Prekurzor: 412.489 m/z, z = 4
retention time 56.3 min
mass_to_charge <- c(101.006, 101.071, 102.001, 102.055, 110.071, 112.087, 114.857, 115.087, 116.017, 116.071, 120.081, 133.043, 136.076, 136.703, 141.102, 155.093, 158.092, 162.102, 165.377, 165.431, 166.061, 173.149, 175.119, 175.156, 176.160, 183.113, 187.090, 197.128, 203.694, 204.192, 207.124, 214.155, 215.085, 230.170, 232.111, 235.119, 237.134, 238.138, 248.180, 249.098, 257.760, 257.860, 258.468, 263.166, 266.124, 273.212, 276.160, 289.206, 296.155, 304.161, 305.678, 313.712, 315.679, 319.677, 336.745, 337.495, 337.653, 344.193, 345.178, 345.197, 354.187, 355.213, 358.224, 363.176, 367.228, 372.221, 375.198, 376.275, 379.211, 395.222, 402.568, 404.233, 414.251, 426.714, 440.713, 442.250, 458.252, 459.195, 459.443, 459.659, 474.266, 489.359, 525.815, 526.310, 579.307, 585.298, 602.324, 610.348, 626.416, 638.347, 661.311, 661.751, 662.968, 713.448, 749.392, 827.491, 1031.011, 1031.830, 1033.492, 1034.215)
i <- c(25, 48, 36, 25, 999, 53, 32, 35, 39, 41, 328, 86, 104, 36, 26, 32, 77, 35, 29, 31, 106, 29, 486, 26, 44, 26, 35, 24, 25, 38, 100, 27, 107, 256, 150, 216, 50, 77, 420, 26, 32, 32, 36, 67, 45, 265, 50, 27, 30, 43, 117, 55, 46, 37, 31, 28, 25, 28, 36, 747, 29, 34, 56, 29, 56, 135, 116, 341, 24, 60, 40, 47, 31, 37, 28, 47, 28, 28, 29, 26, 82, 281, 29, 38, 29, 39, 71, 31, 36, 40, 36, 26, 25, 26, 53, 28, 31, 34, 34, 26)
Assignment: (tmt)-DPHQLNSHLK(tmt) (99%)
Mods: a TMT 6/10/11-plex tag on the N-terminus and a TMT 6/10/11-plex tag on K10
Matched intensity: 38%
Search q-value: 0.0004
Neutral mass: 1645.927 Da
Assignments:
- 101.071: Imm-Q
- 110.071: Imm-H
- 230.170: whole tag
- 313.712: y3++
- 345.178: b4-H2O++
- 345.197: b1
- 354.187: b4++
- 363.176: int PHQ
- 376.275: y1
- 379.211: int HQL
- 402.568: y8+++
- 414.251: y5++
- 442.250: b2
- 489.359: y2
- 525.815: y7-H2O++
- 526.310: y7-NH3++
- 579.307: b3
- 626.416: y3
- 713.448: y4
- 827.491: y5

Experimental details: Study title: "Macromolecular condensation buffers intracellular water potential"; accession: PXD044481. The sample was sourced from Mus musculus. Conditions of this sample: material: primary lung fibroblasts; tmt channels: control, hypoosmotic, hyperosmotic, low temperature, high temperature (duplicates) mixed in one run. The enzyme used for digestion was trypsin. Instrument: Q Exactive, HCD.